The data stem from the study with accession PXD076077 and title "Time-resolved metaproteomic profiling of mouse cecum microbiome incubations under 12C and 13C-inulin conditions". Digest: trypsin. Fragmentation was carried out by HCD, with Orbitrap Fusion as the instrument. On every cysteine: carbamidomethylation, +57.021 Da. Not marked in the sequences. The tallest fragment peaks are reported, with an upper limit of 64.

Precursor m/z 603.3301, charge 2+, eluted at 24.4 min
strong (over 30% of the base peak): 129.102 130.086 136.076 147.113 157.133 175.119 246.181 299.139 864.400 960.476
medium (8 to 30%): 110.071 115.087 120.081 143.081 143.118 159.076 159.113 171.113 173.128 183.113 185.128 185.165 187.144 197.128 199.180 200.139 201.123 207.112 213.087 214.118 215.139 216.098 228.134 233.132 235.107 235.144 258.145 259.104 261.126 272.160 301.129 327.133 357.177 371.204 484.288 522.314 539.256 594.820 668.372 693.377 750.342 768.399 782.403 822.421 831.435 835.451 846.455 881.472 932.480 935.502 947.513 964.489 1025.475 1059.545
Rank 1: RVDIPSYEVK (prob. 0.99)
Mods: none
Formula: C54H88N14O17
Error: +0.4 ppm
Explained intensity: 39%
Cleavages seen: 6 of 9
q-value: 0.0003
Fragment matches: 129.10 y1-H2O | 130.09 y1-NH3 | 136.08 Imm-Y | 147.11 y1 | 246.18 y2 | 371.20 b3 | 484.29 b4 | 594.82 p-NH3++ | 668.37 b6 | 831.44 b7 | 835.45 y7 | 932.48 y8-H2O | 960.48 b8 | 1059.55 b9